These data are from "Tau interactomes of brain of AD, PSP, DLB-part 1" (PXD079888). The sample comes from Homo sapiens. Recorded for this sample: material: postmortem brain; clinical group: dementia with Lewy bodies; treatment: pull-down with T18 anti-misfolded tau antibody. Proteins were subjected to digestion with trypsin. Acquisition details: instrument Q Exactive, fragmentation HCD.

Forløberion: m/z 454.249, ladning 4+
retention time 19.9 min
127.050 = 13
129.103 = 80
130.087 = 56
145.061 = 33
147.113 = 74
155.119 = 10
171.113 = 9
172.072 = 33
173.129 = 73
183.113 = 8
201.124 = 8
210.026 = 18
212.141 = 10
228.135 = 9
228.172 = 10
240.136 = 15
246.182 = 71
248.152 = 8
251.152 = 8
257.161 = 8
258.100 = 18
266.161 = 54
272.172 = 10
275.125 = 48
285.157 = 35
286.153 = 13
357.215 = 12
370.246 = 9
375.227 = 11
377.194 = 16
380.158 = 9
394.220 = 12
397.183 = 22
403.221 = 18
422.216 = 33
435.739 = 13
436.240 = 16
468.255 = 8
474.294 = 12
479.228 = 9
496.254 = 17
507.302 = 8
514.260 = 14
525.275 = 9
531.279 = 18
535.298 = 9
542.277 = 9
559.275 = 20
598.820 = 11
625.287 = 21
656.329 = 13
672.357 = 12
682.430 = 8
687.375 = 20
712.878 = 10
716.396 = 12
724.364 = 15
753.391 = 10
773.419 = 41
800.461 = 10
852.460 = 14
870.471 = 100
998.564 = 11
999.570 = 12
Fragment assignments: y9 870.47, y1-H2O 129.10, y1 147.11, y2 246.18, y1-NH3 130.09, y8 773.42, int. LGN 285.16, int. GNIH 422.22, b2 145.06, int. GGG 172.07, int. PGGGQ 397.18, int. HHK 403.22, int. PGGGQV 496.25, b3-H2O 240.14, y9-H2O 852.46, b2-H2O 127.05, y9^2 435.74, y7 716.40, y3-H2O 357.22, y4 474.29, y10 13C 999.57, y10 998.56, y3 375.23, y2-H2O 228.17
Call: GSLGNIHHKPGGGQVEVK - 99%
Molecular formula: C78H128N26O24; Theoretical neutral mass: 1812.9595 Da; Share of listed intensity explained: 55%; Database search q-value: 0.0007; Species: Homo sapiens; Measured neutral mass: 1812.967 Da; Stretches of unproven order: G1-S2, L3-H8, G12-Q14